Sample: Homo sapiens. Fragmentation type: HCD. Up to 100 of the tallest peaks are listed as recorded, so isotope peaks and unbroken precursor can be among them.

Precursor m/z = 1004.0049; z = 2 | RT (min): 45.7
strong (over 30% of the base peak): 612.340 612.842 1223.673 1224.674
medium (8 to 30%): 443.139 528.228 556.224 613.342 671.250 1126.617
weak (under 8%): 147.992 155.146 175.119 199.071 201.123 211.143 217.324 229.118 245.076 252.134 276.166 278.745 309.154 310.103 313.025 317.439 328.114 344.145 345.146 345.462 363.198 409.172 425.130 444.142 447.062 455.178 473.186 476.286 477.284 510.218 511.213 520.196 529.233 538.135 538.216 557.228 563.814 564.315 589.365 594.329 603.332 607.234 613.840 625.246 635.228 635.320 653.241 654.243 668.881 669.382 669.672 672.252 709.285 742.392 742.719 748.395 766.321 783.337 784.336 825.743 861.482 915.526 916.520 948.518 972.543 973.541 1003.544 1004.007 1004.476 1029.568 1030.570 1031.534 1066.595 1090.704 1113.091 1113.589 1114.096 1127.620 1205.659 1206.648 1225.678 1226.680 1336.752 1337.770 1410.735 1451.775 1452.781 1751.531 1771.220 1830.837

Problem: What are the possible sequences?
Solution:
- [Gln->pyro-Glu]-QSEDLDLPPGGPTQIISTR (prob. 99%)

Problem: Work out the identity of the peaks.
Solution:
m/z 175.12: y1
m/z 199.07: b2
m/z 201.12: int IS
m/z 211.14: int LP
m/z 229.12: int DL
m/z 245.08: int ED
m/z 252.13: int PPG
m/z 276.17: y2
m/z 309.15: int PPGG
m/z 310.10: b3-H2O
m/z 328.11: b3
m/z 344.15: int DLD
m/z 345.15: int DLD 13C
m/z 363.20: y3
m/z 425.13: b4-H2O
m/z 443.14: b4
m/z 444.14: b4 13C
m/z 473.19: int EDLD
m/z 476.29: y4
m/z 528.23: a5
m/z 529.23: a5 13C
m/z 538.22: b5-H2O
m/z 556.22: b5
m/z 557.23: b5 13C
m/z 563.81: y11^2
m/z 564.32: y11^2 13C
m/z 589.37: y5
m/z 603.33: y12-H2O^2
m/z 612.34: y12^2
m/z 612.84: y12^2 13C
m/z 613.34: y12^2 13C2
m/z 613.84: y12^2 13C3
m/z 653.24: b6-H2O
m/z 654.24: b6-H2O 13C
m/z 668.88: y13^2
m/z 669.38: y13^2 13C
m/z 671.25: b6
m/z 672.25: b6 13C
m/z 766.32: b7-H2O
m/z 784.34: b7
m/z 915.53: y8
m/z 972.54: y9
m/z 973.54: y9 13C
m/z 1004.01: prec^2
m/z 1029.57: y10
m/z 1030.57: y10 13C
m/z 1126.62: y11
m/z 1127.62: y11 13C
m/z 1205.66: y12-H2O
m/z 1206.65: y12-NH3
m/z 1223.67: y12
m/z 1224.67: y12 13C
m/z 1225.68: y12 13C2
m/z 1226.68: y12 13C3
m/z 1336.75: y13
m/z 1451.78: y14
m/z 1452.78: y14 13C

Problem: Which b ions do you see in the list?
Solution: b2, b3, b4, b5, b6 and b7.

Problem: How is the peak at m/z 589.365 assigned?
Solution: At m/z 589.365: y5, corresponding to the last 5 residues (IISTR), charge 1+.

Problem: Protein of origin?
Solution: Endonuclease/exonuclease/phosphatase family domain-containing protein 1 (EEPD1, Q7L9B9), residues 227 to 245.

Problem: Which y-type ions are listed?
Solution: y1, y2, y3, y4, y5, y8, y9, y10, y11, y12, y13 and y14.